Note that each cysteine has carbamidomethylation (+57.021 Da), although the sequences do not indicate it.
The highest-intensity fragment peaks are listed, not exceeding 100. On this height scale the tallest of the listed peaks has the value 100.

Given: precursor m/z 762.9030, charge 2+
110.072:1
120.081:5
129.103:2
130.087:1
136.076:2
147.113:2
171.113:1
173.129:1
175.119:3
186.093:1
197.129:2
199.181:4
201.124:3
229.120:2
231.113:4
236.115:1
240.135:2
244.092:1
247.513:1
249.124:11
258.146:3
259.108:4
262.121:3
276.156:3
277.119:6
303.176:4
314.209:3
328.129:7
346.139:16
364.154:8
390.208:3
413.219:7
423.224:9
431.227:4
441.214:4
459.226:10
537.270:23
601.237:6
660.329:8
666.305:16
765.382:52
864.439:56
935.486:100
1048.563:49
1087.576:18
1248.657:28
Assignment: EFSLLAVVENFEK
Chance of being right: 99%
Mods: none | Formula: C71H109N15O22 | Precursor error: +2.8 ppm | Observed mass: 1523.791 Da
Assigned peaks: {"120.08": "F immonium", "129.10": "y1-H2O+", "130.09": "y1-NH3+", "147.11": "y1+", "171.11": "int AV", "173.13": "int SL-CO", "201.12": "int SL", "229.12": "int VE", "244.09": "int EN", "249.12": "a2+", "258.15": "y2-H2O+", "259.11": "b2-H2O+", "262.12": "int NF", "276.16": "y2+", "277.12": "b2+", "314.21": "int SLL", "346.14": "b3-H2O+", "364.15": "b3+", "423.22": "y3+", "459.23": "b4-H2O+", "537.27": "y4+", "666.31": "y5+", "765.38": "y6+", "864.44": "y7+", "935.49": "y8+", "1048.56": "y9+"}

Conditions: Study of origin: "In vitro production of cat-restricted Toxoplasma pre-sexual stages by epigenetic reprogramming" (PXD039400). The study covers Homo sapiens and Toxoplasma gondii RH. Sample details: strain: RH AP2XII-1 mAID / AP2XI-2 mAID; material: infected human foreskin fibroblast cells; genotype: AP2XII-1 and AP2XI-2 conditional double knockdown (auxin-inducible degron); treatment: indole-3-acetic acid (AP2 depletion); time: 48 h; medium: DMEM with 10% fetal bovine serum. The proteins were cleaved with trypsin. The measurements were made on Q Exactive HF.